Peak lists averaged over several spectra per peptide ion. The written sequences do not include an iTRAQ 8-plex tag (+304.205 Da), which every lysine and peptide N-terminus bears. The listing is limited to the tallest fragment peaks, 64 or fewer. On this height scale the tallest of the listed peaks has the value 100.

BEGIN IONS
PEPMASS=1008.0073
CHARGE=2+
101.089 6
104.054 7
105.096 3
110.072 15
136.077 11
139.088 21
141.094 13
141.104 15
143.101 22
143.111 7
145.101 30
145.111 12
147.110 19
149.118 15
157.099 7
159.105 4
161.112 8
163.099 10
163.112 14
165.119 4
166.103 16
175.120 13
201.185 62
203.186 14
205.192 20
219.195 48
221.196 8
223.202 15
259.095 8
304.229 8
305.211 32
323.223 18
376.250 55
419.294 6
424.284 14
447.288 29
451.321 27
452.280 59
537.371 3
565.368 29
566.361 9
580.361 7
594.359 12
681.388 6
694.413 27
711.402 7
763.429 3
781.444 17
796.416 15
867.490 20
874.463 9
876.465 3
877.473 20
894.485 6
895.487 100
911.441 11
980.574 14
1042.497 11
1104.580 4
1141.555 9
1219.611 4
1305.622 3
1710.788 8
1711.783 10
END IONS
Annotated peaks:
451.321 y1 +K
580.361 y2 +E
711.402 y3 +M
874.463 y4 +Y
1104.580 y6 +MV
1219.611 y7 +D
376.250 b1 +A
447.288 b2 +A
594.359 b3 +F
681.388 b4 +S
796.416 b5 +N(+0.98)
911.441 b6 +D
1042.497 b7 +M
1141.555 b8 +V
419.294 a2
566.361 a3
104.054 imm. M
136.077 imm. Y
305.211 intact tag
Suggested sequence: AAFSN(+0.98)DMVYMEK (confident)
Mods: deamidation on N5 | Chemical formula: C75[13C]14H139N19[15N]2O27S2 | Intensity explained: 25% | Bonds covered: 11 of 11 | From protein: Biotin carboxylase (accC, P24182) | Location: 191-202

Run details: Species of origin: Escherichia coli. Precursors were fragmented using HCD.